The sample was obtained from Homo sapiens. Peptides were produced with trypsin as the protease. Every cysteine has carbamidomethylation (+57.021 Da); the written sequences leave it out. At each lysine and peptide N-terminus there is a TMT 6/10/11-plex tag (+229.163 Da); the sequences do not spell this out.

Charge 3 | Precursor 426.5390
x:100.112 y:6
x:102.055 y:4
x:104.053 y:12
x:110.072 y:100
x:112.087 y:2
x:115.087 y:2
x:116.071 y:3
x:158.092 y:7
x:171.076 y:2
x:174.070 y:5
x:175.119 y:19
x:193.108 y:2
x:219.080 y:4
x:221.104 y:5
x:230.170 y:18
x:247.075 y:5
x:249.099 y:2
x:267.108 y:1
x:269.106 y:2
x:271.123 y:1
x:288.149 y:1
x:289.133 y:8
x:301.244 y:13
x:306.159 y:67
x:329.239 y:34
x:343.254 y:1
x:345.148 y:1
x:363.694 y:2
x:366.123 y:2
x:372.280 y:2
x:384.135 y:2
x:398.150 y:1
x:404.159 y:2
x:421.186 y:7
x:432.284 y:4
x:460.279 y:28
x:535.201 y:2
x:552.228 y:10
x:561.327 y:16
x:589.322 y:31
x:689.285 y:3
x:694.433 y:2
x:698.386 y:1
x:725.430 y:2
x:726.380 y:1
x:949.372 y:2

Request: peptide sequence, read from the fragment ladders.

The 3+ precursor at m/z 426.5390 corresponds to a neutral mass of 1276.595 Da.

y-ion ladder, read starting at the C-terminus, from H2O plus a proton (19.018):
y1 175.119: +156.101 = R
y2 306.159: +131.040 = M
y3 421.186: +115.027 = D
y4 552.228: +131.042 = M
y5 689.285: +137.057 = H
y7 949.372: +260.087 = a gap that could be E + M
The whole peptide (MH+) lies 328.23 above the last y ion, matching V with the terminal +229.16

We read the b series from the N-terminus, starting from a proton (1.007):
b1 329.239: +328.232 = V with the terminal +229.16
b2 460.279: +131.040 = M
b3 589.322: +129.043 = E
b4 726.380: +137.058 = H

With a calculated mass of 1276.593 Da, VMEHMDMR is the matched peptide.

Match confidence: 99%
Peak assignments: 102.055 is Imm-E; 104.053 is Imm-M; 110.072 is Imm-H; 112.087 is Imm-R-NH3; 158.092 is y1-NH3; 175.119 is y1; 219.080 is internal MD-CO; 230.170 is intact tag; 247.075 is internal MD; 249.099 is internal EH-H2O; 267.108 is internal EH; 269.106 is internal HM; 288.149 is y2-H2O; 289.133 is y2-NH3; 301.244 is a1; 306.159 is y2; 329.239 is b1; 345.148 is y5++; 363.694 is b4++; 384.135 is internal HMD; 398.150 is internal MEH; 404.159 is y3-NH3; 421.186 is y3; 432.284 is a2; 460.279 is b2; 535.201 is y4-NH3; 552.228 is y4; 561.327 is a3; 589.322 is b3; 689.285 is y5; 698.386 is a4; 726.380 is b4; 949.372 is y7